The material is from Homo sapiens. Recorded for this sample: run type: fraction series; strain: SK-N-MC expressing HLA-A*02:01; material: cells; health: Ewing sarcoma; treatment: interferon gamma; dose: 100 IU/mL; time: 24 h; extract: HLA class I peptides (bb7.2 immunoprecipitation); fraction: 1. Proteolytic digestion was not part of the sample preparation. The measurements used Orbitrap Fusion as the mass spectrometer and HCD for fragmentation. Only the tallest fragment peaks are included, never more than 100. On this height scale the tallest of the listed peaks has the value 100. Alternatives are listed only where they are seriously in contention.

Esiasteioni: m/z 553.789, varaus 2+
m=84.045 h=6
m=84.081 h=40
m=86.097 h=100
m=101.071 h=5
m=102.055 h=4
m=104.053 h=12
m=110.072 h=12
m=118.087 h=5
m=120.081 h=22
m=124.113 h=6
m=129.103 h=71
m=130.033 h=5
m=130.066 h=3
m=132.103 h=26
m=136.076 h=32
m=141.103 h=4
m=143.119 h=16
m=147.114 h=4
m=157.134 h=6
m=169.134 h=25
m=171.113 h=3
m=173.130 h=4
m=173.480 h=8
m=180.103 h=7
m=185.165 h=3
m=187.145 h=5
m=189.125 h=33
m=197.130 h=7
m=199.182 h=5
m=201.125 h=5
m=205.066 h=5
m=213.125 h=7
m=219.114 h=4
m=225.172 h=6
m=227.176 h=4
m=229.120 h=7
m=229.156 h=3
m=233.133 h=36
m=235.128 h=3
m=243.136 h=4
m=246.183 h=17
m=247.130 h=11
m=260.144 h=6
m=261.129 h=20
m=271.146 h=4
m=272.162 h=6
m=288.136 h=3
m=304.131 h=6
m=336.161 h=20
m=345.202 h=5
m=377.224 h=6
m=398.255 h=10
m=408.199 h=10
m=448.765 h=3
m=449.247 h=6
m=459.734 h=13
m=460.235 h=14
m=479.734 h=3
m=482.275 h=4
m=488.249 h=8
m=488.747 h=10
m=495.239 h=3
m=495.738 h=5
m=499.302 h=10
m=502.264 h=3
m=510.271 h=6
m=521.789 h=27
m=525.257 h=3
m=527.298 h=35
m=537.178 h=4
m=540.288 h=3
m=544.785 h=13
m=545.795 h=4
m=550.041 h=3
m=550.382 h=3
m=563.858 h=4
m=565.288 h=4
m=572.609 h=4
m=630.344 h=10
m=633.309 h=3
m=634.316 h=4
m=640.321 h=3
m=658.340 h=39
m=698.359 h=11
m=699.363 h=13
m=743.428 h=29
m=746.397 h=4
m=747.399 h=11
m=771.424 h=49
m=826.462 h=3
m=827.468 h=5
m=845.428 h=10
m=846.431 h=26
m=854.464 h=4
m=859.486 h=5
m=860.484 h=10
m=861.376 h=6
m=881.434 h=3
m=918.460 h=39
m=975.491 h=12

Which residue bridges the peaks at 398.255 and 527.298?
The separation is 129.043, consistent with glutamate (E) at residue mass 129.043.

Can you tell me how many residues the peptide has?
9 residues in total.

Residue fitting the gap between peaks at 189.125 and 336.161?
The spacing comes out at 147.036. That corresponds to methionine (M) with oxidation, residue mass 147.035.

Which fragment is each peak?
imm(E-H2O)	84.045
imm(L/I)	86.097
imm(Q)	101.071
imm(E)	102.055
imm(M)	104.053
y1	132.103
y2-H2O	171.113
y2	189.125
y3-CH4SO	272.162
y3	336.161
b3	398.255
y4	449.247
b7^2	459.734
b7^2 iso1	460.235
b8-NH3^2	479.734
b8^2	488.249
b8^2 iso1	488.747
a4	499.302
b4-NH3	510.271
b4	527.298
precursor-H2O^2	544.785
a5	630.344
b5	658.340
a6	743.428
b6	771.424
b7-CH4SO	854.464
b7	918.460
b8	975.491

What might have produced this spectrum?
RLQEMLM(ox)GL
Conf.: 99%
Probably mixed in: M(ox)LFGTYMKV [z=2] - y1 118.087, y2 246.183, b2 261.129, y3 377.224, b3 408.199, y4 540.288, y6 698.359, y7 845.428